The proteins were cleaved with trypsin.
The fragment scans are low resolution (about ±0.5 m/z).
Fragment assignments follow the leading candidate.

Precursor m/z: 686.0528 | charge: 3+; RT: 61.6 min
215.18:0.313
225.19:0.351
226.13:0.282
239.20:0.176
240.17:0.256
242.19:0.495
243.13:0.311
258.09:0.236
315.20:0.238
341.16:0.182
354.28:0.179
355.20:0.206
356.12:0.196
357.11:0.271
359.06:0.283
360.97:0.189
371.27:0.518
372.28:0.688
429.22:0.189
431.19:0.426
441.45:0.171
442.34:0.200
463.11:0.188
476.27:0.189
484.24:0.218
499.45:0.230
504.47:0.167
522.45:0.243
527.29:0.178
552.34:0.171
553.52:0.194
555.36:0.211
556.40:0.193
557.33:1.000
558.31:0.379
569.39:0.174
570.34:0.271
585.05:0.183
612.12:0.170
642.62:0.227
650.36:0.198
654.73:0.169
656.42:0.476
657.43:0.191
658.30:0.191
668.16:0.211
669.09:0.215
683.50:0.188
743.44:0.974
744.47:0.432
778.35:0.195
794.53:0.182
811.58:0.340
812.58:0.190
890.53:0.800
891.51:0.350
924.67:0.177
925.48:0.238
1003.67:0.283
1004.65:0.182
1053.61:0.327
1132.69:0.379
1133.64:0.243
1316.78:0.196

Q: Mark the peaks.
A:
ion	m/z
y3	315.20
y4	372.28
y6	557.33
y7	656.42
y8	743.44
y9	890.53
y10	1003.67
y11	1132.69
y13	1316.78
b2	242.19
b3	371.27
b4	484.24
b7	811.58
b8	924.67
b8²⁺	463.11
b9	1053.61
b9²⁺	527.29
y4-NH3	355.20
b2-NH3	225.19
b7-NH3	794.53
y4-H2O or b3-NH3	354.28
y6 iso1	558.31
y8 iso1	744.47
b7 iso1	812.58
y9 iso1	891.51
y10 iso1	1004.65
y11 iso1	1133.64

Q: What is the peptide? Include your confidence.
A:
#1 IQEIQKAIELFSVGQGPAK (high)

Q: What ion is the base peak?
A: Assignment for m/z 557.33: y6, i.e. the last 6 residues (GQGPAK), charge 1+.

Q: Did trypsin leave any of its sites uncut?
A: 1; cleavage was missed after K6.

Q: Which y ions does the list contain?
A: y3, y4, y6, y7, y8, y9, y10, y11 and y13.

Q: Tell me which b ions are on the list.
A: b2, b3, b4, b7, b8 and b9.